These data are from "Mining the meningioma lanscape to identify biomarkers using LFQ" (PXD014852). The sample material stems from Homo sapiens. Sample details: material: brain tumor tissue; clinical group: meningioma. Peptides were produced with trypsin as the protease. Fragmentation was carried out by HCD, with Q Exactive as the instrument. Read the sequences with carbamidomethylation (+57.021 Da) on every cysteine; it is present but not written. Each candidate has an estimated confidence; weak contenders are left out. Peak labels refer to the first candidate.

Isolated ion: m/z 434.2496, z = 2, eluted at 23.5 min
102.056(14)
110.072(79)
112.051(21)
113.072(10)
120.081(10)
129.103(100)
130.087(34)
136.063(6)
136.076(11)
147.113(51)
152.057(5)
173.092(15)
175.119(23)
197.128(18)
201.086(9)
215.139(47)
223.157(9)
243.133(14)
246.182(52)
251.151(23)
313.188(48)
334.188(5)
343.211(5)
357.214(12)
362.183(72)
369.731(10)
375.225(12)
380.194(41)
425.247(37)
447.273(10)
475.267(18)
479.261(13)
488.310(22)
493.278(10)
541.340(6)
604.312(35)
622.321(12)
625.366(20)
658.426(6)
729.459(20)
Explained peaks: 147.113 (y1 +K), 246.182 (y2 +V), 375.225 (y3 +E), 488.310 (y4 +I), 625.366 (y5 +H), 313.188 (y5++), 243.133 (b2 +LE), 380.194 (b3 +H), 493.278 (b4 +I), 622.321 (b5 +E), 129.103 (y1-H2O), 130.087 (y1-NH3), 357.214 (y3-H2O), 362.183 (b3-H2O), 475.267 (b4-H2O), 604.312 (b5-H2O), 215.139 (a2), 425.247 (prec-H2O++), 223.157 (HI-CO internal), 251.151 (HI internal), 479.261 (HIEV internal), 102.056 (immonium E), 110.072 (immonium H)
Ranked matches:
#1 LEHIEVK (confidence 0.75)
#2 ELHIEVK (confidence 0.20)